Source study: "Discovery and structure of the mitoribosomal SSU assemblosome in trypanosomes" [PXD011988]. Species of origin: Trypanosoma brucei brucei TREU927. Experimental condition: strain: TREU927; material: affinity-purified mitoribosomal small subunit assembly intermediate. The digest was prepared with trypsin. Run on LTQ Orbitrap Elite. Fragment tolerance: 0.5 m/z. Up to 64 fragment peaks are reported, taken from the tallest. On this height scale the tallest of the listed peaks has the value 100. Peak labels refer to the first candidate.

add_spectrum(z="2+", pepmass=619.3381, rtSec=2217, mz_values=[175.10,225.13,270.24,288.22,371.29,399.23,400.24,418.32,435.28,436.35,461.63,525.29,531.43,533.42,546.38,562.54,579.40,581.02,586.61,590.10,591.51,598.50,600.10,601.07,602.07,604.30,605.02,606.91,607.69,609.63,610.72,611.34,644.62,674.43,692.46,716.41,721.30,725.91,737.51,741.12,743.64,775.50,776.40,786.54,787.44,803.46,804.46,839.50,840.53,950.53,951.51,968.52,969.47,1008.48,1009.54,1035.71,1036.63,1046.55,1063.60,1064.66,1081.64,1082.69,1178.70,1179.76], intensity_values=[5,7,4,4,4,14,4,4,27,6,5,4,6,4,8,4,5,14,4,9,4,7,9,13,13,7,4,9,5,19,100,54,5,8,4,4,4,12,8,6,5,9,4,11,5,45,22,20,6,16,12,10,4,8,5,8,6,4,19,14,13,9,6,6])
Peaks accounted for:
  175.10 y(1) +R
  288.22 y(2) +I
  435.28 y(3) +F
  692.46 y(5) +QE
  839.50 y(6) +F
  968.52 y(7) +E
  1081.64 y(8) +L
  399.23 b(3) +RLE
  803.46 b(6) +FQE
  950.53 b(7) +F
  1063.60 b(8) +I
  418.32 y(3)-NH3
  1046.55 b(8)-NH3
  371.29 a(3)
  775.50 a(6)
  610.72 precursor-H2O++
  400.24 b(3) isotope
  436.35 y(3) isotope
  804.46 b(6) isotope
  840.53 y(6) isotope
  969.47 y(7) isotope
  1064.66 b(8) isotope
  1082.69 y(8) isotope
Likeliest peptide: RLEFQEFIR
Probability: 99%
Close rivals: none close
Modified residues: none; Mass error: +0.1 ppm; Explained intensity: 52%; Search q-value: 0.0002; Neutral mass: 1236.662 Da; Stretches of unproven order: Q5-E6